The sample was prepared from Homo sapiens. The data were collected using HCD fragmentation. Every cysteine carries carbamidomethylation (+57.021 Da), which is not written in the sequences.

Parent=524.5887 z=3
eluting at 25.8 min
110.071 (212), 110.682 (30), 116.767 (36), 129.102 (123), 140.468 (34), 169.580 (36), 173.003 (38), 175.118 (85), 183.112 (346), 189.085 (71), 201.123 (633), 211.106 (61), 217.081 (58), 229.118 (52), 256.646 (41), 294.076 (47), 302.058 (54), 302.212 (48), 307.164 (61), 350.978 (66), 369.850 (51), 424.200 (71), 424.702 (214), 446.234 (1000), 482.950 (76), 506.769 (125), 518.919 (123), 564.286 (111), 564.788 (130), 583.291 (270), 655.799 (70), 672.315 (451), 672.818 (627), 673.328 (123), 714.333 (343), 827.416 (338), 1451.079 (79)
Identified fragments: H immonium at 110.071, y_1 at 175.118, internal-SE-CO at 189.085, a_2 at 201.123, b_2-H2O at 211.106, internal-SE at 217.081, b_2 at 229.118, y_4 at 446.234, y_9 2+ at 506.769, y_10 2+ at 564.286, y_10 2+ M+1 at 564.788, y_5 at 583.291, b_12 2+ at 655.799, y_12 2+ at 672.315, y_12 2+ M+1 at 672.818, y_6 at 714.333, y_7 at 827.416
Best candidate: EVSEDGKIMHPSSR, probability 99%
Elemental formula: C64H106N20O24S; Theoretical neutral mass: 1570.7410 Da; Error: +2.1 ppm; Matched intensity: 73%; Cleavages seen: 9 of 13; Residues the ladder does not order: E1-V2, S3-E4, G6-K7, P11-S12